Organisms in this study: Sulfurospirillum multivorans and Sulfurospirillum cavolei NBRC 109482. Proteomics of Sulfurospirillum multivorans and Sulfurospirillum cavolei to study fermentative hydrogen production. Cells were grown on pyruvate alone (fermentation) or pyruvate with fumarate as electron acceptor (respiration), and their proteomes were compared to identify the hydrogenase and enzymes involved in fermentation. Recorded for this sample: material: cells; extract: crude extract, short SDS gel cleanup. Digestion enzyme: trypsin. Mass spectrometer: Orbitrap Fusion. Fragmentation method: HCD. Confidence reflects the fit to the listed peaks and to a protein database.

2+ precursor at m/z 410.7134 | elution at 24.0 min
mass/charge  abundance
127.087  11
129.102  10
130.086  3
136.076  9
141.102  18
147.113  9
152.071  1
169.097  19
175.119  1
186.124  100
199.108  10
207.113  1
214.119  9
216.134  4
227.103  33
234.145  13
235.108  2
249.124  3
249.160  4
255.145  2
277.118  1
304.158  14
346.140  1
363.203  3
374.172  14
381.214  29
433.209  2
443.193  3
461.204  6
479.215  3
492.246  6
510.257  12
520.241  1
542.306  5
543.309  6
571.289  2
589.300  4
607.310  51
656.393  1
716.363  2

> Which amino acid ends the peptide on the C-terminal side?
That is lysine (K).

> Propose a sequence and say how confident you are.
{"NVPEFSK": "almost certain, 99%"}

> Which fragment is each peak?
  186.124 a2
  607.310 y5
  227.103 PE internal
  381.214 y3
  374.172 PEF internal
  304.158 y5²⁺
  234.145 y2
  510.257 y4
  129.102 y1-H2O
  199.108 PE-CO internal
  214.119 b2
  147.113 y1
  492.246 y4-H2O
  461.204 PEFS internal
  589.300 y5-H2O
  216.134 y2-H2O
  130.086 y1-NH3
  249.124 EF-CO internal
  363.203 y3-H2O
  235.108 FS internal
  277.118 EF internal
  207.113 FS-CO internal

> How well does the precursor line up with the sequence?
The theoretical m/z is 410.7136, which gives an error of -0.5 ppm.